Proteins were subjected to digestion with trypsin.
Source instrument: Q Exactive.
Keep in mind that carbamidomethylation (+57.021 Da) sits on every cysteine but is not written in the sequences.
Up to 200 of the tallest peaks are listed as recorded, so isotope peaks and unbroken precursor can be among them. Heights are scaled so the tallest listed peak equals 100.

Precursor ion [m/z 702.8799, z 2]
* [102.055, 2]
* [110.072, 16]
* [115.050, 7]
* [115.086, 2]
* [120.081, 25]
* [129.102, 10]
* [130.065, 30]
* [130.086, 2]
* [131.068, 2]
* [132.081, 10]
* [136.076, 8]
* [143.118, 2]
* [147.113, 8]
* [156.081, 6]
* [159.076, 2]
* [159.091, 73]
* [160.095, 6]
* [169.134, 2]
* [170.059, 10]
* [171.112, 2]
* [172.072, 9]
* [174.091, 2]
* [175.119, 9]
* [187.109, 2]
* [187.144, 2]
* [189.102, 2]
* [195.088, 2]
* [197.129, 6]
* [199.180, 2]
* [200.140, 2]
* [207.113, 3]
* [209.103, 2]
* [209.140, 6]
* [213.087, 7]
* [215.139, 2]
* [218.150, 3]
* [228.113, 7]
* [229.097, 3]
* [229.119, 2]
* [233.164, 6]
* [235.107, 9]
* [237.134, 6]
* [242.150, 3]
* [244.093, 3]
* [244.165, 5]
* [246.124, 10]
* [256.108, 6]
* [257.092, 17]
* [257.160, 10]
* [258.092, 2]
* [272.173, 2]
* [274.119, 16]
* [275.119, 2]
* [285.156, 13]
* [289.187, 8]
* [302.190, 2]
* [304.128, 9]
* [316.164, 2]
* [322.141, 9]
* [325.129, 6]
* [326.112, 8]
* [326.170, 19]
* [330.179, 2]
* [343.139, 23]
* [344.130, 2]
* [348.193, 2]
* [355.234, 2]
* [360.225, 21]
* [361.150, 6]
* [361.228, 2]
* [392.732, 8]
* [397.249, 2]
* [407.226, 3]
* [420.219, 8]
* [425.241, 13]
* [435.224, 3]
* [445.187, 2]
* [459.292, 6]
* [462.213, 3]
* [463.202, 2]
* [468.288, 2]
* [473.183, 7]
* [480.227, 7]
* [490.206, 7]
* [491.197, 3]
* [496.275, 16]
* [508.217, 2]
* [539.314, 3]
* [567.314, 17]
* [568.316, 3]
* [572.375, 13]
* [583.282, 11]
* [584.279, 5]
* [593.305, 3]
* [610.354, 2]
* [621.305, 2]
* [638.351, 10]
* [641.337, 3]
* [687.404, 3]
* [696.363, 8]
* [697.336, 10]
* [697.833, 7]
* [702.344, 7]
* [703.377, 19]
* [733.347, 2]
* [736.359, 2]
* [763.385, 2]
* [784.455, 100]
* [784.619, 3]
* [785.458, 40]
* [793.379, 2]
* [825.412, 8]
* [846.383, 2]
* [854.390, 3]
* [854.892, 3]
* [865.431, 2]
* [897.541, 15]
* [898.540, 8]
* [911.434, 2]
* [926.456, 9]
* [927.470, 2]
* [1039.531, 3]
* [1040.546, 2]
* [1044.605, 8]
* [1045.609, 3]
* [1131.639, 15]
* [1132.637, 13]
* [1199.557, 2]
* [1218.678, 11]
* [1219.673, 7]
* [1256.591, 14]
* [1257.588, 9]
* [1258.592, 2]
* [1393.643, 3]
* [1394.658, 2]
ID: unknown